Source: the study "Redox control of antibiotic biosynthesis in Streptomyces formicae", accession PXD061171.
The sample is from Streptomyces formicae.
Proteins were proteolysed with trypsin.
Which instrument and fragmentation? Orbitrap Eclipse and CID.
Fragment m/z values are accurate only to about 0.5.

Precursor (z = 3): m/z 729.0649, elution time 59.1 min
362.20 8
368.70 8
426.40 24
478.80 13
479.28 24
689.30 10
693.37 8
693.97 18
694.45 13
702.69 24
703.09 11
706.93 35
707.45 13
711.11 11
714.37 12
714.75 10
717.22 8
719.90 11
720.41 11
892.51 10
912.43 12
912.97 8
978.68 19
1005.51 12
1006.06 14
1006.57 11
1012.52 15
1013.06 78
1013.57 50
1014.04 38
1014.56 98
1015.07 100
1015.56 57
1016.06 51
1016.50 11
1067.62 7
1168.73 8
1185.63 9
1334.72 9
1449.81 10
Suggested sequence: (+304.21)-GPTTC(+57.02)ALITDDEK(+304.21)R
Confidence: 0.90
Elemental formula: C80[13C]14H159N21[15N]4O31S; Calculated monoisotopic mass: 2184.1706 Da; Error: +1.1 ppm; Cleavages seen: 7 of 13; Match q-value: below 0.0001; Protein's organism: Streptomyces formicae
Explained peaks: 362.20 = b1, 368.70 = y3 2+, 892.51 = b6, 912.43 = y13 2+, 1005.51 = b7, 1006.06 = b13 2+, 1067.62 = y6, 1334.72 = b10, 1449.81 = b11